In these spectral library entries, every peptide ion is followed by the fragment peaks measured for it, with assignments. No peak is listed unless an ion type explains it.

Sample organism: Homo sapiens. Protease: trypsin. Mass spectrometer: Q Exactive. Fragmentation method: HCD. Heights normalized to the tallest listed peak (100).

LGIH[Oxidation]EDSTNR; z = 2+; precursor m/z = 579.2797
143.119; 31 "a2+" / 171.114; 25 "b2+" / 175.121; 23 "y1+" / 189.089; 6 "int ST" / 289.162; 10 "y2+" /
324.166; 13 "int GIH[Oxidation]" / 390.210; 9 "y3+" / 437.250; 10 "b4+" / 477.241; 34 "y4+" / 513.733; 14 "y9-H2O++" /
522.738; 100 "y9++" / 570.768; 6 "prec-NH3++" / 592.268; 21 "y5+" / 721.310; 25 "y6+" / 857.337; 45 "y7-NH3+" /
874.363; 54 "y7+" / 987.445; 10 "y8+" / 1044.468; 36 "y9+"
Posterior probability: 90%